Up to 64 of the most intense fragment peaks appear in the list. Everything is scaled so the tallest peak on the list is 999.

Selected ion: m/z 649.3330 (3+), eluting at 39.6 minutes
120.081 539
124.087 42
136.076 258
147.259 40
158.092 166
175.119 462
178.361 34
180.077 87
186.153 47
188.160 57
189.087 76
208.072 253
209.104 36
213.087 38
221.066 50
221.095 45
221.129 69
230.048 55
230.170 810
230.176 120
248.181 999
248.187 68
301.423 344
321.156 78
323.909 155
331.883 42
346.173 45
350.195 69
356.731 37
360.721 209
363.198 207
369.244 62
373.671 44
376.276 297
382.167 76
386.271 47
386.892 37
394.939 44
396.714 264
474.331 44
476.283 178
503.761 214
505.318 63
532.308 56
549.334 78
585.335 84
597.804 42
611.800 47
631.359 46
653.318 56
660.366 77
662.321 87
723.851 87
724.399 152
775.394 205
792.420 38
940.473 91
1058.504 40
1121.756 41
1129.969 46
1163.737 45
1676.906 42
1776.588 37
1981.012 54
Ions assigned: y1+ +R (175.119), y3+ +ST (363.198), y4+ +I (476.283), y6+ +TF (724.399), y8+ +SE (940.473), b1+ +[TMT6plex]-R (386.271), b2+ +Y (549.334), b4+ +QD (792.420), b4++ (396.714), b6++ +VD (503.761), b8++ +SE (611.800), b9++ +T (662.321), y1-NH3+ (158.092), y3-NH3+ (346.173), b2-NH3+ (532.308), b3-NH3+ (660.366), b4-NH3+ (775.394), b9-H2O++ (653.318), imm F (120.081), imm Y (136.076), cleaved tag (230.170)
First choice: [TMT6plex]-RYQDVDSETFISTR (prob. 0.99)
PTMs: a TMT 6/10/11-plex tag on the N-terminus
Molecular formula: C81[13C]4H133N22[15N]O29
Bond coverage: 9 of 13
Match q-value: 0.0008
Protein match: Threonine synthase-like 1 (Thnsl1, Q8BH55)
Position in protein: 222-235
Organism: Mus musculus

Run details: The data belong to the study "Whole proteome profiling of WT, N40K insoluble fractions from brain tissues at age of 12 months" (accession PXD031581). This sample is of Mus musculus origin. Hippocampus extracted with RIPA; insoluble pellet in 8 M urea/2% SDS, in-gel digestion, TMT labeling, basic pH RP-HPLC into 80 fractions, 2.5 h C18 nanoLC gradient, Q Exactive HF data-dependent MS/MS. The sample: run type: fraction series; material: hippocampus; time: 12 months of age; extract: RIPA-insoluble fraction (8 M urea, 2% SDS); tmt mix: wild type and N40K transgenic; fraction: 32. Protease: trypsin. Spectra from Q Exactive HF, fragmentation method HCD.